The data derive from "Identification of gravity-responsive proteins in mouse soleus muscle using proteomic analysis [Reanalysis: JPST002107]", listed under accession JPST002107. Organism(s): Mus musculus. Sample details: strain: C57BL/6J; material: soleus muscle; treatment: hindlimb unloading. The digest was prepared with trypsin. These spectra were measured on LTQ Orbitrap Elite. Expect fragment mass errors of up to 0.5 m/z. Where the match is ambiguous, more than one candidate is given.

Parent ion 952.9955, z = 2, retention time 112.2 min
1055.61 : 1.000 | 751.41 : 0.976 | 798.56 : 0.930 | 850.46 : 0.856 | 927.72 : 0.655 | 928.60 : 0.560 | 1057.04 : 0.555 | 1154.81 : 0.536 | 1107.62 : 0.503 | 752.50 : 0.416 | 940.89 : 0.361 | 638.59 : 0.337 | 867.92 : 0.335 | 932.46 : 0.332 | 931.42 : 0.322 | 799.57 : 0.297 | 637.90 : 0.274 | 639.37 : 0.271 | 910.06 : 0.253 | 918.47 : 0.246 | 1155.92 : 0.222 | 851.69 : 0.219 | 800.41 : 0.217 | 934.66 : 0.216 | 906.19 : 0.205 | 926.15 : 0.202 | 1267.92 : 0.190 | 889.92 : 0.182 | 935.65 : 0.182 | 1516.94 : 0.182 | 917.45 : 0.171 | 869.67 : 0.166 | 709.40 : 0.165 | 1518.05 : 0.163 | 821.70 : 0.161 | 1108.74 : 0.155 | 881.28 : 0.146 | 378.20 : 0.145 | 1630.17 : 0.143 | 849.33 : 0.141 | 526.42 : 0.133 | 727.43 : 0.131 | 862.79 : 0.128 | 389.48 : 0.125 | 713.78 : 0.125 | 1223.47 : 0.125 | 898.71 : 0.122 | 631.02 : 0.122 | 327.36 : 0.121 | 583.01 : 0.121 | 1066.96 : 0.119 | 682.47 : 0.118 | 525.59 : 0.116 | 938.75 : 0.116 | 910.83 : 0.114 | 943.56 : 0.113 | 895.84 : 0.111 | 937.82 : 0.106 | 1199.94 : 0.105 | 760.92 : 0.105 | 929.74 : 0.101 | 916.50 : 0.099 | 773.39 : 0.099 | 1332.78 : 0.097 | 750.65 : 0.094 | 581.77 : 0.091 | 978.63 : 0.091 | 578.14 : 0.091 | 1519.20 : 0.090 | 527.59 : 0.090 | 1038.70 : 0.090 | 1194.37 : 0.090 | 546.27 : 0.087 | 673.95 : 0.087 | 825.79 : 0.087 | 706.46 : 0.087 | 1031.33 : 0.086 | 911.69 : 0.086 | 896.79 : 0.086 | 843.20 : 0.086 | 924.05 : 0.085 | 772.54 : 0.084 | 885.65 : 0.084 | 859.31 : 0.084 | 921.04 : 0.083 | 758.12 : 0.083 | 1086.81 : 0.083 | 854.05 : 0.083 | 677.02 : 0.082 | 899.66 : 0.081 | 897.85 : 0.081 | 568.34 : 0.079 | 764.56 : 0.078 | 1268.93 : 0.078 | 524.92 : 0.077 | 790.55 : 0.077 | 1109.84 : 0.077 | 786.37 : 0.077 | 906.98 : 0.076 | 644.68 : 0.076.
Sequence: C[Pyro-carbamidomethyl]YAFLLVQEPAQIIEK
Certainty: high, 90%
Alternatives: none
Modified residues: cyclised carbamidomethylation on C1
Calculated monoisotopic mass: 1903.9754 Da
Precursor mass error: +0.6 ppm
Share of listed intensity explained: 39%
Bond coverage: 7 of 15
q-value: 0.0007
From protein: Titin (Ttn, A2ASS6)
Protein positions: 6019-6034
Neutral mass: 1903.976 Da
Peak labels: 378.20 = b(3), 578.14 = y(10)²⁺, 751.41 = b(6), 752.50 = b(6) M+1, 764.56 = y(13)²⁺, 798.56 = y(7), 799.57 = y(7) M+1, 850.46 = b(7), 927.72 = y(8), 978.63 = b(8), 1055.61 = y(9), 1107.62 = b(9), 1108.74 = b(9) M+1, 1154.81 = y(10), 1155.92 = y(10) M+1, 1267.92 = y(11), 1268.93 = y(11) M+1, 1516.94 = b(13), 1518.05 = b(13) M+1